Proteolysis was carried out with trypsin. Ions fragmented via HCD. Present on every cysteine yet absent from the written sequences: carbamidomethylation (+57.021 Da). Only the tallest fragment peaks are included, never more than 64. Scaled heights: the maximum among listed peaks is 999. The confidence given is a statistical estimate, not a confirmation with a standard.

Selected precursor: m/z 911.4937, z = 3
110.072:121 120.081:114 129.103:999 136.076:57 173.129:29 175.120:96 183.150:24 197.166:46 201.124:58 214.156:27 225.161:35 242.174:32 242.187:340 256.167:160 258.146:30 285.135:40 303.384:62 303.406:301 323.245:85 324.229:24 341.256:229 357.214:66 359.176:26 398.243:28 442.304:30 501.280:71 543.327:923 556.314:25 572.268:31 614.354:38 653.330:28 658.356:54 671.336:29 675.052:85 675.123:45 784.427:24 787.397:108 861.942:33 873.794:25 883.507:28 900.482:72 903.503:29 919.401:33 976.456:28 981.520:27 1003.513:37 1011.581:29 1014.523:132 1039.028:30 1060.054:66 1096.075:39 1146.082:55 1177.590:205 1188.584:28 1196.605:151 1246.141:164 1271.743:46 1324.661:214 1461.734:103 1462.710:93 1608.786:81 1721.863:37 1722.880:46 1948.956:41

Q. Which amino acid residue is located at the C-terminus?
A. R, arginine.

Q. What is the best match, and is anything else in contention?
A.
- LKVTGDLGQVLFHFYNLEDPASIR (0.99)

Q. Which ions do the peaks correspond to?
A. 543.327 = y5; 242.187 = b2; 341.256 = b3; 1324.661 = y11; 1177.590 = y10; 1246.141 = y22²⁺; 1196.605 = y21²⁺; 1014.523 = y9; 110.072 = immonium H; 120.081 = immonium F; 787.397 = y7; 175.120 = y1; 323.245 = b3-H2O; 1608.786 = y13; 900.482 = y8; 1060.054 = y18²⁺; 201.124 = internal VT; 136.076 = immonium Y; 1146.082 = y20²⁺; 658.356 = y6; 1271.743 = b12; 1722.880 = y14+i; 285.135 = internal FH; 614.354 = b6; 1721.863 = y14; 1003.513 = y17²⁺; 225.161 = b2-NH3; 442.304 = b4; 258.146 = internal VTG; 1011.581 = b10; 173.129 = internal VT-CO; 398.243 = internal LGQV; 873.794 = y23³⁺; 324.229 = b3-NH3